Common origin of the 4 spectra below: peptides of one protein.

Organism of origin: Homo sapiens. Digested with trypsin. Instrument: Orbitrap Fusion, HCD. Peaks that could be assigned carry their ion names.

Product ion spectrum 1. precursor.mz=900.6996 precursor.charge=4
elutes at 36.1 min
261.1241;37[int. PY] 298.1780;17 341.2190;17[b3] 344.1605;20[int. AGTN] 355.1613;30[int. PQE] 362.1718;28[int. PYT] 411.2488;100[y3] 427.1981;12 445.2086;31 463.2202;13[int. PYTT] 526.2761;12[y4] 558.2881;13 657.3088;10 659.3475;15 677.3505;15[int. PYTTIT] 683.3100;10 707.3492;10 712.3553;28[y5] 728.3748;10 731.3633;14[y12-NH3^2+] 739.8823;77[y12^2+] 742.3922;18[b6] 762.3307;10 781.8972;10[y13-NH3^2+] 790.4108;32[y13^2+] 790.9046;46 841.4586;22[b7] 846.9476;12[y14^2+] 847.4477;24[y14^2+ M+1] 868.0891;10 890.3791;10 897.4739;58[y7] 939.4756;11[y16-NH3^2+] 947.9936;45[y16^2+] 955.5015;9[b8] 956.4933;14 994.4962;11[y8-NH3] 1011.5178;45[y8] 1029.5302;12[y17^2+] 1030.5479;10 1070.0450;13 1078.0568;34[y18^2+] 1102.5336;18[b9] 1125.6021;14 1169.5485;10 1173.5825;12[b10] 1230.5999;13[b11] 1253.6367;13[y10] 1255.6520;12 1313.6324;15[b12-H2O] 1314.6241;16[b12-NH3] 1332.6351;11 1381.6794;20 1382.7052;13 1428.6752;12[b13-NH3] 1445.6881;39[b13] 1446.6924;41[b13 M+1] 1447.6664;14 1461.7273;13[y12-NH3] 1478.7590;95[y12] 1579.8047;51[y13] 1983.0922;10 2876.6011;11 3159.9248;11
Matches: {"IVQTYHVNM[Oxidation]AGTNPYTTITPQEINGKWDHVR": "confident, 99%"}

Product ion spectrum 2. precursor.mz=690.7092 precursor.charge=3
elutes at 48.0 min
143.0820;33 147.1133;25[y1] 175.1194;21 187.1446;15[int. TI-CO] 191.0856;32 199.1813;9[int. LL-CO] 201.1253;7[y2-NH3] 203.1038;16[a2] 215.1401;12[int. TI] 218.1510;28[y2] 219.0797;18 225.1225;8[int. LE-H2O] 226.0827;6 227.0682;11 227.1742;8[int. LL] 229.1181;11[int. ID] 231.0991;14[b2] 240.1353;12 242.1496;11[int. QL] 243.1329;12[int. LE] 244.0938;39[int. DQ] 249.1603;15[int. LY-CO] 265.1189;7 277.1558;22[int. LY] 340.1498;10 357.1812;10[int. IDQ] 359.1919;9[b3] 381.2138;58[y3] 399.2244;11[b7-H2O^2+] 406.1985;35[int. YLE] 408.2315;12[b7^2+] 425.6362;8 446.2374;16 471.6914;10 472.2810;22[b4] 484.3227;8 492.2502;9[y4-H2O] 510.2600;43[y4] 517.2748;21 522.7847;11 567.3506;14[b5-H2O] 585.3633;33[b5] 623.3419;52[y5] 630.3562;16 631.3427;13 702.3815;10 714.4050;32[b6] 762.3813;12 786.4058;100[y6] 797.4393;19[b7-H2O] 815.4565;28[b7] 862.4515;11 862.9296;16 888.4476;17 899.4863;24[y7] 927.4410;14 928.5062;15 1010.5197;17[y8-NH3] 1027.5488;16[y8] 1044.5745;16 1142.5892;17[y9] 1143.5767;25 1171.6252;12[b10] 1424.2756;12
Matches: {"TEKLLETIDQLYLEYAK": "confident, 99%"}

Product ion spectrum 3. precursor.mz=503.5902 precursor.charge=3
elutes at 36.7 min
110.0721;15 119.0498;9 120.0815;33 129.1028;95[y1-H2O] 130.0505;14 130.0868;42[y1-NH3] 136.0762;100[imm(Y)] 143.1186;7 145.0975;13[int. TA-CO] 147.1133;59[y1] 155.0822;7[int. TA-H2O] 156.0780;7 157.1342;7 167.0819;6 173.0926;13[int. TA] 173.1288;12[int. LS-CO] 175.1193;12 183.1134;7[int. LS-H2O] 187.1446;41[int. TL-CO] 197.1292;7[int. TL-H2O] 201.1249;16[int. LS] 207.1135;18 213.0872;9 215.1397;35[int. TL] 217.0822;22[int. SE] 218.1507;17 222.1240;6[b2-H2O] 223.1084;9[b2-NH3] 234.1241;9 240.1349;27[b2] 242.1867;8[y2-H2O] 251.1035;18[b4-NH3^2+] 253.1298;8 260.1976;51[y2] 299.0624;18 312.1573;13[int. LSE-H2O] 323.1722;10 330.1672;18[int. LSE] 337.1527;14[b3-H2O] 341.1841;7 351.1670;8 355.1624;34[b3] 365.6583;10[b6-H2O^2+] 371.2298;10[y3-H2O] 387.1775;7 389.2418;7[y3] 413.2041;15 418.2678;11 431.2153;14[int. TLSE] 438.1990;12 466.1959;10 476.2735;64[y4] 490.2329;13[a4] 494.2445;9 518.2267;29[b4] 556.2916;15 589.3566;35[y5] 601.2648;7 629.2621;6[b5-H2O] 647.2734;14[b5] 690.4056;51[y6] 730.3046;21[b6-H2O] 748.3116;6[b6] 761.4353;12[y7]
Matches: {"[Gln->pyro-Glu]-QKDYETATLSEIK": "confident, 99%"}

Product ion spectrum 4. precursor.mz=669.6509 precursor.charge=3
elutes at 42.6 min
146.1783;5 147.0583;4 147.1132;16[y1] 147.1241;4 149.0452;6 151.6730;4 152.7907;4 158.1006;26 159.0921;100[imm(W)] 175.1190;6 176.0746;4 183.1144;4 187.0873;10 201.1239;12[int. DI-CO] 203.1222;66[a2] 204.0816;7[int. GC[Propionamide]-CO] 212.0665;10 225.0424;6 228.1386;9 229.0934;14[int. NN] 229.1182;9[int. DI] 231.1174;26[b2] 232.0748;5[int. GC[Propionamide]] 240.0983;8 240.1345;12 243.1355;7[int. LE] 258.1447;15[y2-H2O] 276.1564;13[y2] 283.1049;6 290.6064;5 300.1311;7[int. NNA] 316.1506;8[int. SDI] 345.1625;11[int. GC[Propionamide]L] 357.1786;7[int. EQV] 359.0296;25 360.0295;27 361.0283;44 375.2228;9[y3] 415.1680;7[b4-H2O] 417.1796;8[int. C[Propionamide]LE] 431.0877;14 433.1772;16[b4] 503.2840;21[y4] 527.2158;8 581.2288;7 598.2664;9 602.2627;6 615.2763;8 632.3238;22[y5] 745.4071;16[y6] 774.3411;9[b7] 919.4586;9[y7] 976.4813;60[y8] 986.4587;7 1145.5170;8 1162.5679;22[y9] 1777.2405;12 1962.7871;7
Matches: {"MVSDINNAWGC[Propionamide]LEQVEK": "confident, 99%"}

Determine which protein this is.
Alpha-actinin-1 (ACTN1, P12814).

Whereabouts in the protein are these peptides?
MVSDINNAWGCLEQVEK (360-376), QKDYETATLSEIK (419-431), TEKLLETIDQLYLEYAK (500-516), IVQTYHVNMAGTNPYTTITPQEINGKWDHVR (578-608).

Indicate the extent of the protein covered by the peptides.
covered=78; length=892 residues; coverage=9%